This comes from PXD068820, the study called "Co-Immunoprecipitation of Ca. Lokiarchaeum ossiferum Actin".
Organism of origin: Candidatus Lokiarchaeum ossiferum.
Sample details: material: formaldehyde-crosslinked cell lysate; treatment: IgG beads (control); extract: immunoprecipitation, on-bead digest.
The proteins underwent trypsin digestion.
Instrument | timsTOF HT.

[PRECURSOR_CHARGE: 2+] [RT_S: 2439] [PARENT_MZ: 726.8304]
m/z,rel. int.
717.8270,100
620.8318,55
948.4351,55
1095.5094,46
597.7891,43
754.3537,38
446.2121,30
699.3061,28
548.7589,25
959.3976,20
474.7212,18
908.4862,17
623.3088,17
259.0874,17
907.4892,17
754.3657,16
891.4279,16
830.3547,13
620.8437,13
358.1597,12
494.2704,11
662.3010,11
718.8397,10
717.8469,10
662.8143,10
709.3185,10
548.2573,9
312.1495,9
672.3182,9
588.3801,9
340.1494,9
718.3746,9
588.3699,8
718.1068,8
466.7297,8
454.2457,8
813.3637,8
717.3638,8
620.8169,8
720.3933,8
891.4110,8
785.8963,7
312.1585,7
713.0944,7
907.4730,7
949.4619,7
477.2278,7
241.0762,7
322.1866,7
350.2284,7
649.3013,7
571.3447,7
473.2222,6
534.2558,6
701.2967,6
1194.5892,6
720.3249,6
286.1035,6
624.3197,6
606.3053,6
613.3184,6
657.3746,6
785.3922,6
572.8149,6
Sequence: EEVFGHMETAFR, probability 99%
Formula: C64H93N17O20S; Monoisotopic mass: 1451.6503 Da; Cleavages seen: 9 of 11; From protein: Pyruvate synthase subunit PorA (NEF87_002874, A0ABY6HVV1); Protein's organism: Candidatus Lokiarchaeum; Neutral mass: 1451.646 Da; Residues whose order the peaks leave open: T9-A10, F11-R12
Peak identities: b2 = 259.0874; y2 = 322.1866; b3-H2O = 340.1494; b3 = 358.1597; y7^2 = 446.2121; y8^2 = 474.7212; y4 = 494.2704; y9^2 = 548.2573; y10^2 = 597.7891; y5 = 623.3088; y11^2 = 662.3010; b6 = 699.3061; prec-H2O^2 = 717.8270; y6 = 754.3537; b7 = 830.3547; y7 = 891.4110; y8 = 948.4351; b8 = 959.3976; y9 = 1095.5094; y10 = 1194.5892